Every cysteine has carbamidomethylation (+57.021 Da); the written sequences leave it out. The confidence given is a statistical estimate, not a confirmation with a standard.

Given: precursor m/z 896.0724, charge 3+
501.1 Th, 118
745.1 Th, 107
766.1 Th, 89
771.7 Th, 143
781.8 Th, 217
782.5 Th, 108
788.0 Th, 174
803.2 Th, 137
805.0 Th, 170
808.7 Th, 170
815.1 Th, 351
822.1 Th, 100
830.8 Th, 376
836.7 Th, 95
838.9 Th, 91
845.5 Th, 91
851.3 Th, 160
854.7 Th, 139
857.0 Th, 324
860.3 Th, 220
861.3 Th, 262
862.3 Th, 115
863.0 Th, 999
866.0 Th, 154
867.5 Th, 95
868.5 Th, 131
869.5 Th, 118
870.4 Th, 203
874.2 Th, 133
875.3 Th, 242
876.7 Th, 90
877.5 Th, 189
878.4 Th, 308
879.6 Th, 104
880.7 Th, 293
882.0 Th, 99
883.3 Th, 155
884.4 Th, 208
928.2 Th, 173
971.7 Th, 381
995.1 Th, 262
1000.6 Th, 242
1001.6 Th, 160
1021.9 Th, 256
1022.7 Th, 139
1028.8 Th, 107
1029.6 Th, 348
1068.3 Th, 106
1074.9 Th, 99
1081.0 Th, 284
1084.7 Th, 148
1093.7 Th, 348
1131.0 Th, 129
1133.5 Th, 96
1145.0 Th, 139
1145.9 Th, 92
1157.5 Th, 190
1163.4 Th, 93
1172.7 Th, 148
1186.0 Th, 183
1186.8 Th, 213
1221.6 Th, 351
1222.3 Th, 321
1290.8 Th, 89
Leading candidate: LMAGQEDSN[Deamidated]GCINYEAFVKHIMAS (medium, 75%); or LMAGQEDSNGCIN[Deamidated]YEAFVKHIMAS (very low, 10%)
Measured neutral mass: 2685.195 Da
Identified fragments (best match):
ion	m/z
y15++	870.4
y16++ +N[Deamidated]	928.2
y17++ +S	971.7
y19++ +ED	1093.7
y20++ +Q	1157.5
y21++ +G	1186.0
y22++ +A	1221.6
y22+++	815.1
b20++	1133.5

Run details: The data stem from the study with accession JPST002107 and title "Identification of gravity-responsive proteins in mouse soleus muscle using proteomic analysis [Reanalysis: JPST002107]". Sample from Mus musculus. Proteins were subjected to digestion with trypsin. Mass spectrometer: LTQ Orbitrap Elite. Fragmentation method: CID. Fragments were measured at unit resolution, so match them within 0.5 m/z.